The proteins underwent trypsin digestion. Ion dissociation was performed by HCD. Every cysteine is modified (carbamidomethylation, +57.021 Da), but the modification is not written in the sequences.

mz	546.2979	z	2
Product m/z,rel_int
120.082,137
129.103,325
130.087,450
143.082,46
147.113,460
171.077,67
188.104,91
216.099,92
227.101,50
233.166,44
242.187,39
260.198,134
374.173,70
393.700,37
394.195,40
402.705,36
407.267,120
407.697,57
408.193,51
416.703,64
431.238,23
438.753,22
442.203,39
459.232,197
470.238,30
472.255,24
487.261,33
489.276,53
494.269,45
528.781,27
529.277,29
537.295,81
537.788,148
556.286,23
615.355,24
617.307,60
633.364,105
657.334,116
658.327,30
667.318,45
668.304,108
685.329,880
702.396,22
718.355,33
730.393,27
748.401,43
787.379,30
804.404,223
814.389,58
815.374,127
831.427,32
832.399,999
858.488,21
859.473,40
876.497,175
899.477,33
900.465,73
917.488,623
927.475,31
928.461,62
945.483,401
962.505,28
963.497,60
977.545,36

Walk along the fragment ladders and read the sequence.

With m/z 546.2979 and charge 2+, the precursor has a neutral mass of 1090.581 Da.

y ladder (C-terminus first), start = water + proton (19.018):
y1 147.113: +128.095 = K
y2 260.198: +113.085 = L/I
y3 407.267: +147.069 = F
y5 633.364: +226.097 = a gap (could be E + P, in either order)
y7 876.497: +243.133 = a gap (could be D + K, or R + S, in either order)
y8 977.545: +101.048 = T
End of the y ladder to MH+: 114.04 = N

b series (read from the N-terminus; start 1.007, a proton):
b2 216.099: +215.092 = a gap (could be N + T, or Q + S, in either order)
b4 459.232: +243.133 = a gap (could be D + K, or R + S, in either order)
b5 556.286: +97.054 = P
b6 685.329: +129.043 = E
b7 832.399: +147.070 = F
b8 945.483: +113.084 = L/I
Whole peptide (MH+, less water) minus the last b ion: 128.09 = K

Result: NT[243.133 Da]PEFLK, incomplete where a mass is shown. Any L could be I.

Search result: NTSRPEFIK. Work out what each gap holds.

SR weighs 243.133, for the gap of 243.133.
Total: 1090.577 Da calculated, 1090.581 Da from the precursor.

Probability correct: 99%
What each peak is:
147.11 y1
260.20 y2
407.27 y3
633.36 y5
876.50 y7
438.75 y7(2+)
977.55 y8
489.28 y8(2+)
216.10 b2
459.23 b4
556.29 b5
685.33 b6
832.40 b7
416.70 b7(2+)
945.48 b8
129.10 y1-H2O
130.09 y1-NH3
242.19 y2-H2O
615.36 y5-H2O
858.49 y7-H2O
859.47 y7-NH3
442.20 b4-NH3
667.32 b6-H2O
668.30 b6-NH3
814.39 b7-H2O
815.37 b7-NH3
407.70 b7-H2O(2+)
408.19 b7-NH3(2+)
927.48 b8-H2O
928.46 b8-NH3
188.10 a2
431.24 a4
657.33 a6
804.40 a7
917.49 a8
537.30 parent-H2O(2+)
537.79 parent-NH3(2+)
227.10 internal-PE
374.17 internal-PEF
470.24 internal-SRPE
487.26 internal-PEFI
120.08 imm. F